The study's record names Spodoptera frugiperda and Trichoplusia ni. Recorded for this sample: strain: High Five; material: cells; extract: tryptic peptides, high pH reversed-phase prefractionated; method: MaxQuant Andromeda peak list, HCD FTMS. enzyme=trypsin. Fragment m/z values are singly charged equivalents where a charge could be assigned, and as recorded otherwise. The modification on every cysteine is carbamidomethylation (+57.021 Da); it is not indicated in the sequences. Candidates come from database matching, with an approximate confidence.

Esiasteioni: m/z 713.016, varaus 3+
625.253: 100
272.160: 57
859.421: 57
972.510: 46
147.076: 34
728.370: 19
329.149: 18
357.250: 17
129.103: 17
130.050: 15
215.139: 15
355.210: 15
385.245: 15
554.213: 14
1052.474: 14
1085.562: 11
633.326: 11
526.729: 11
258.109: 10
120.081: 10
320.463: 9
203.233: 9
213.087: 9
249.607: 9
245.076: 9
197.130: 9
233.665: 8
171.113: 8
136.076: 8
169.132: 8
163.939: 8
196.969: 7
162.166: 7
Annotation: y1-H2O 129.103, TL-H2O internal 197.130, TL internal 215.139, y3 355.210, b10++ 526.729, b5 554.213, b6 625.253, y6 728.370, y7 859.421, y8 972.510, b10 1052.474
Potential peptides:
1) HCAGQAPTQTLLMEMLHAK: 0.90
Mods: only the fixed ones; Bond coverage: 7 of 18; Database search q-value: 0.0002; Order not shown by the fragments: H1-Q5, P7-T10, E14-L16, H17-K19